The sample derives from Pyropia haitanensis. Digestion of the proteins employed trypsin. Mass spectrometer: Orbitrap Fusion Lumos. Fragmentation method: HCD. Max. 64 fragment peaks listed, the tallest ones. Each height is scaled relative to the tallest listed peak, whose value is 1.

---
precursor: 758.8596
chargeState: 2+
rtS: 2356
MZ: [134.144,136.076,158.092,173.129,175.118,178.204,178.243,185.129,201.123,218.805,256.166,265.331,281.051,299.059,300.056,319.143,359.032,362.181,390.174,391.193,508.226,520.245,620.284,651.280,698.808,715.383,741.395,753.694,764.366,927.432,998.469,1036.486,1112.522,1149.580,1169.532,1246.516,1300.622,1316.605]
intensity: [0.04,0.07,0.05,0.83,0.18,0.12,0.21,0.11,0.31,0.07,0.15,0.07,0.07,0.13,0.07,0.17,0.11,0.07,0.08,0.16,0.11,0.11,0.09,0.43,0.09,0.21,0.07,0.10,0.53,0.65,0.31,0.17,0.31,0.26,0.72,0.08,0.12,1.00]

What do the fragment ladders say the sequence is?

Precursor record: m/z 758.8596 | charge 2+ | neutral mass 1515.705 Da.

y-ion ladder, read starting at the C-terminus, from H2O plus a proton (19.018):
y1 175.118: +156.100 = R
y3 391.193: +216.075 = a gap, perhaps C + L/I, or D + T, or E + S
y4 520.245: +129.052 = E
y5 651.280: +131.035 = M
y6 764.366: +113.086 = L/I
y7 927.432: +163.066 = Y
y8 998.469: +71.037 = A
y9 1112.522: +114.053 = N
y10 1169.532: +57.010 = G
y11 1316.605: +147.073 = F
From the last y ion to the intact peptide (MH+): 200.11 = a gap, perhaps L/I + S, or T + V

Together the steps give <gap 200.11>FGNAYLME<gap 216.075>R, with each open stretch written as its mass. L = Leu or Ile.

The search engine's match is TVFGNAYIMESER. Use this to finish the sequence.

200.11 Da is TV, whose residues add up to 200.116.
216.075 Da is SE, whose residues add up to 216.075.
The peptide's calculated mass is 1515.703 Da.

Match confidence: 99%
Peak assignments:
  136.08 imm(Y)
  158.09 y(1)-NH3
  173.13 a(2)
  175.12 y(1)
  201.12 b(2)
  319.14 int. FGN
  391.19 y(3)
  520.25 y(4)
  651.28 y(5)
  764.37 y(6)
  927.43 y(7)
  998.47 y(8)
  1112.52 y(9)
  1169.53 y(10)
  1316.61 y(11)